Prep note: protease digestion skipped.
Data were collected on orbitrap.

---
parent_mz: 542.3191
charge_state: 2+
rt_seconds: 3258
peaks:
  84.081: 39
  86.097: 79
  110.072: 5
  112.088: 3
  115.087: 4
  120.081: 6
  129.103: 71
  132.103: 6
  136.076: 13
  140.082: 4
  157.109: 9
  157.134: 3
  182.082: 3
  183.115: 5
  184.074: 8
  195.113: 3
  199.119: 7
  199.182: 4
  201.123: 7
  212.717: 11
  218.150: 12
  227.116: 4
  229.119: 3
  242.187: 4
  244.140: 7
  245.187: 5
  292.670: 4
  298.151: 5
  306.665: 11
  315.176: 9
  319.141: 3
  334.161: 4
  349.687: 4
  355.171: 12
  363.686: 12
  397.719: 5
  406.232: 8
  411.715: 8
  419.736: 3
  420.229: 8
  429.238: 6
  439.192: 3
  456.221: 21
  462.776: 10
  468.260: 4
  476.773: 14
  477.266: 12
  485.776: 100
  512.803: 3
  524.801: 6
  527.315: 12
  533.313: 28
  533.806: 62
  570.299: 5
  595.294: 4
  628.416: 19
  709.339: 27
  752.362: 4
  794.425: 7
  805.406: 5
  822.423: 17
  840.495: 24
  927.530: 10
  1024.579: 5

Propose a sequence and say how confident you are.
1. RSPDRNLLL, firm

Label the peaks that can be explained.
86.097 imm. L/I; 112.088 imm. R-NH3; 132.103 y1; 227.116 b2-NH3; 244.140 b2; 245.187 y2; 298.151 b5-NH3++; 306.665 b5++; 355.171 b6-NH3++; 363.686 b6++; 411.715 b7-NH3++; 420.229 b7++; 439.192 b4-NH3; 456.221 b4; 468.260 b8-NH3++; 476.773 b8++; 533.313 prec-H2O++; 533.806 prec-NH3++; 595.294 b5-NH3; 628.416 y5; 709.339 b6-NH3; 822.423 b7-NH3; 840.495 y7; 927.530 y8

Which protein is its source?
Ubiquitin conjugation factor E4 B (UBE4B, O95155), residues 237 to 245.

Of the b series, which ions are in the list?
b2, b4, b5, b6, b7 and b8.